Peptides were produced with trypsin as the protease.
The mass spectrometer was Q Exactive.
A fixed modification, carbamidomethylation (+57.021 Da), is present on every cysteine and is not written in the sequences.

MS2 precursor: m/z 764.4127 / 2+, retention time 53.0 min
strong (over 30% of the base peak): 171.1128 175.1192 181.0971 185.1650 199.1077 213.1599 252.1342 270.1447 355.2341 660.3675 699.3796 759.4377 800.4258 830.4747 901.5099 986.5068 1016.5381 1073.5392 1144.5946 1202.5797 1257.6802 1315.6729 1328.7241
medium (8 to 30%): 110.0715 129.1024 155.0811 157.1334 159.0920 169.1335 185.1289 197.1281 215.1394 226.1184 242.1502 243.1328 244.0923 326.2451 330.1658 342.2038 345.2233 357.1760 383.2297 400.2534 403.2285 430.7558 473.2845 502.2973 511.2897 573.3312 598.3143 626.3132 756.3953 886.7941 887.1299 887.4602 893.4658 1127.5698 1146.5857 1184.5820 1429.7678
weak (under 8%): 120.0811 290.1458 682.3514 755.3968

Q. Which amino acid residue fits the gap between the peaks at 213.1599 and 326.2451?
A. A difference of 113.0852 is observed; it matches leucine or isoleucine (L/I), residue mass 113.0841.

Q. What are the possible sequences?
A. LVIESWTPEQGLR
Confidence: high
Alternatives: none in contention

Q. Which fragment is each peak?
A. 159.09 immonium W | 175.12 y_1 | 185.17 a_2 | 213.16 b_2 | 326.25 b_3 | 330.17 internal-IES | 342.20 internal-VIE | 345.22 y_3 | 473.28 y_4 | 682.35 y_6-NH3 | 699.38 y_6 | 800.43 y_7 | 986.51 y_8 | 1073.54 y_9 | 1184.58 y_10-H2O | 1202.58 y_10 | 1315.67 y_11
Looks chimeric with: PTALQDAAVSAVLDR (2+, m/z 763.91): 199.11 b_2 | 270.14 b_3 | 290.15 y_2 | 383.23 b_4 | 403.23 y_3 | 502.30 y_4 | 511.29 b_5 | 626.31 b_6 | 660.37 y_6 | 759.44 y_7 | 830.47 y_8 | 901.51 y_9 | 1016.54 y_10 | 1144.59 y_11 | 1257.68 y_12 | 1328.72 y_13 | 1429.77 y_14